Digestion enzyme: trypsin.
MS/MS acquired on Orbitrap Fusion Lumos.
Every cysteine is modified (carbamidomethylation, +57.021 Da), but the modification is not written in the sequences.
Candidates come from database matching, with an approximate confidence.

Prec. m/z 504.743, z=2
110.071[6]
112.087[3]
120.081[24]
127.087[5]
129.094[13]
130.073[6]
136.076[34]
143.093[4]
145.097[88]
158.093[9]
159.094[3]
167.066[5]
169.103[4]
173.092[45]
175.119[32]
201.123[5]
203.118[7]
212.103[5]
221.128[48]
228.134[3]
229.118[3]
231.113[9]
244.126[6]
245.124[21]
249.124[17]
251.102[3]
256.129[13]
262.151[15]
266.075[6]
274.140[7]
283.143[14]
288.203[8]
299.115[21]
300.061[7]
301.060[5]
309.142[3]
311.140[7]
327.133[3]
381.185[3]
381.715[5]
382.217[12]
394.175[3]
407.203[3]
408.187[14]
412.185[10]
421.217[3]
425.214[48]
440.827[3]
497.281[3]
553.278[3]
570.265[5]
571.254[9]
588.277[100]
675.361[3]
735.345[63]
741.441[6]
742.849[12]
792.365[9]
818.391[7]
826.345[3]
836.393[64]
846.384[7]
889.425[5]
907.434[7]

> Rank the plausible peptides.
#1 TATFYYSR, probability 99%

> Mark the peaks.
588.277 is y4; 145.097 is a2; 836.393 is y6; 735.345 is y5; 221.128 is int. TF-CO; 425.214 is y3; 173.092 is b2; 136.076 is Y immonium; 175.119 is y1; 120.081 is F immonium; 245.124 is y2-NH3; 249.124 is int. TF; 262.151 is y2; 408.187 is y3-NH3; 283.143 is int. FY-CO; 256.129 is b3-H2O; 412.185 is int. TFY; 158.093 is y1-NH3; 231.113 is int. TF-H2O; 571.254 is y4-NH3; 311.140 is int. FY; 274.140 is b3; 907.434 is y7; 889.425 is y7-H2O; 570.265 is y4-H2O; 112.087 is R-NH3 immonium; 159.094 is y1-NH3+i; 251.102 is int. YS; 394.175 is int. TFY-H2O; 327.133 is int. YY; 407.203 is y3-H2O

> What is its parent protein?
Glucose-methanol-choline oxidoreductase N-terminal domain-containing protein (CKM354_001161900, A0A9P3CYR5, Cercospora kikuchii), residues 65 to 72.